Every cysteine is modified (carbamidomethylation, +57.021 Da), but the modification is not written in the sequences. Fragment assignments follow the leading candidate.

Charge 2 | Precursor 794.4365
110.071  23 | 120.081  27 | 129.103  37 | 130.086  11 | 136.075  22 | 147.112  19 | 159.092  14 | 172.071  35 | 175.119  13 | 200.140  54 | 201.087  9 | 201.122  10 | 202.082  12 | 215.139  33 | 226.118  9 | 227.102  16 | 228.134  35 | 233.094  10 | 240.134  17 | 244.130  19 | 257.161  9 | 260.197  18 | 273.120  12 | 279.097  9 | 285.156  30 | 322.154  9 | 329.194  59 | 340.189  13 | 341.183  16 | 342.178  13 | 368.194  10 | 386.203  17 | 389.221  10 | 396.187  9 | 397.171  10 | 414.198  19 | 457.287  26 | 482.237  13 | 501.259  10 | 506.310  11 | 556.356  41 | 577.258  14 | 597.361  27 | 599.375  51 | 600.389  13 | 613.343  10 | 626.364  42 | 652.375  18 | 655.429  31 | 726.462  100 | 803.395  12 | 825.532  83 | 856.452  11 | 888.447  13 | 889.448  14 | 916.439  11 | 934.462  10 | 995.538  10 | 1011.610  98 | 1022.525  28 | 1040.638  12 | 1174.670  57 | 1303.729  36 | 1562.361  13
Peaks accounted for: 136.08 (Imm-Y); 159.09 (Imm-W); 172.07 (b2); 175.12 (y1); 200.14 (int NL-CO); 228.13 (int NL); 257.16 (a3); 285.16 (b3); 329.19 (y3); 386.20 (a4); 396.19 (b4-H2O); 397.17 (b4-NH3); 414.20 (b4); 457.29 (y4); 506.31 (y9^2+); 556.36 (y5); 577.26 (b5); 655.43 (y6); 726.46 (y7); 825.53 (y8); 1011.61 (y9); 1174.67 (y10)
Call: GNLEYWVAVVKPGR
Confidence: 99%
Monoisotopic mass: 1586.8569 Da
Precursor error: +1.0 ppm
Matched intensity: 52%
Bonds covered: 11 of 13
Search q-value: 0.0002
Protein's organism: Anaerostipes caccae
Precursor neutral mass: 1586.858 Da

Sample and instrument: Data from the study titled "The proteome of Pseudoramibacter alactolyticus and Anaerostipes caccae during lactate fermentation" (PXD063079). Organisms in this study: Anaerostipes caccae and Pseudoramibacter alactolyticus. Conditions of this sample: material: cells; time: mid-exponential phase. The protease here was trypsin. Instrument used: Q Exactive. Fragmentation used: HCD.